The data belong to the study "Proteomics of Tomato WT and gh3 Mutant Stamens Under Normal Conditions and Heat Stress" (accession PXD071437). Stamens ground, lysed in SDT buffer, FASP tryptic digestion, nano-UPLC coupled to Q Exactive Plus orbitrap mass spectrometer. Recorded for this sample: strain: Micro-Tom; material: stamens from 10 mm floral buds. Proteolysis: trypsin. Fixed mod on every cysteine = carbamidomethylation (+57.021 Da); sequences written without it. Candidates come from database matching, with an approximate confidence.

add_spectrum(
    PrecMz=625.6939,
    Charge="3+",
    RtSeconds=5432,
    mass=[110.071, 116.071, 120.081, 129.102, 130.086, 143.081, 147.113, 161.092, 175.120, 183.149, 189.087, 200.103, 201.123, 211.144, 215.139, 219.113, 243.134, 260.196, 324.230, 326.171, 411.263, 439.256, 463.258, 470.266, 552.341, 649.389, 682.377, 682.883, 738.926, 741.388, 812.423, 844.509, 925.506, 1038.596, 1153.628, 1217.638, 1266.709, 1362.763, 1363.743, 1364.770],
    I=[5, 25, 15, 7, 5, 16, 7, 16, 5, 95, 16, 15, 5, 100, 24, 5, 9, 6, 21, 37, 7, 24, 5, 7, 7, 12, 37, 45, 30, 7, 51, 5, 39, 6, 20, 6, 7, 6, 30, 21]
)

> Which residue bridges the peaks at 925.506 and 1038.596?
Between the peaks lies a gap of 113.090, matching leucine or isoleucine (L/I), for which the residue mass is 113.084.

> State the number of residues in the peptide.
17 residues long.

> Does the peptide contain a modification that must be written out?
No, none.

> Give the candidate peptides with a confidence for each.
{"STPILPLDILADRPPEK": 0.99}

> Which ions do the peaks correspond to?
y1-H2O at 129.102 | y1-NH3 at 130.086 | y1 at 147.113 | a2 at 161.092 | b2 at 189.087 | int PIL at 324.230 | int PLD at 326.171 | int LPLD at 439.256 | y8++ at 463.258 | y4 at 470.266 | int PLDIL at 552.341 | int PILPLD at 649.389 | y12++ at 682.377 | y12++ isotope at 682.883 | y13++ at 738.926 | y6 at 741.388 | y7 at 812.423 | y8 at 925.506 | y9 at 1038.596 | y10 at 1153.628 | y11 at 1266.709 | y12 at 1363.743